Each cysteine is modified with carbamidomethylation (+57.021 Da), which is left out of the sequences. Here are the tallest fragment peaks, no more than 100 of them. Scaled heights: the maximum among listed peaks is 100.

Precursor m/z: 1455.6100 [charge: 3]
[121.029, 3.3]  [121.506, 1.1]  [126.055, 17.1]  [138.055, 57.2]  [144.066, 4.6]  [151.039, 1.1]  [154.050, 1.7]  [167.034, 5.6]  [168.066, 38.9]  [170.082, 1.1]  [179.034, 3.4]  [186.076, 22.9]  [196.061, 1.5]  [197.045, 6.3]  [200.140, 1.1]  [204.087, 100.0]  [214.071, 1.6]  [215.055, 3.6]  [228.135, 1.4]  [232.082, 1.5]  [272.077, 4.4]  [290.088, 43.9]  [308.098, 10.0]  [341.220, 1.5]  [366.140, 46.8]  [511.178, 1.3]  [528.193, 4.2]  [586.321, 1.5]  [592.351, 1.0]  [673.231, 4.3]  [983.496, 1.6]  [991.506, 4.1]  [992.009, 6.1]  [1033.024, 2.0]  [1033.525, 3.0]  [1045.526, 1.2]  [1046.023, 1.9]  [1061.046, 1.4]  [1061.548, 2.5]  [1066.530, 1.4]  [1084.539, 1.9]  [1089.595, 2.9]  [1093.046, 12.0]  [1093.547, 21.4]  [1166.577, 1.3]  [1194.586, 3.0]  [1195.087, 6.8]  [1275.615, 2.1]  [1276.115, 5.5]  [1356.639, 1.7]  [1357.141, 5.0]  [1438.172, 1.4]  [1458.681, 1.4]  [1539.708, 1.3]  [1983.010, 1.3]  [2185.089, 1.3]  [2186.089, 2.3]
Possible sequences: unknown

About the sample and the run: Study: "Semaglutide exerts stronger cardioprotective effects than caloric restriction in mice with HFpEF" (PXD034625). Sample species: Mus musculus. The sample: material: blood plasma. The sample was digested using trypsin. Ion dissociation was performed by HCD.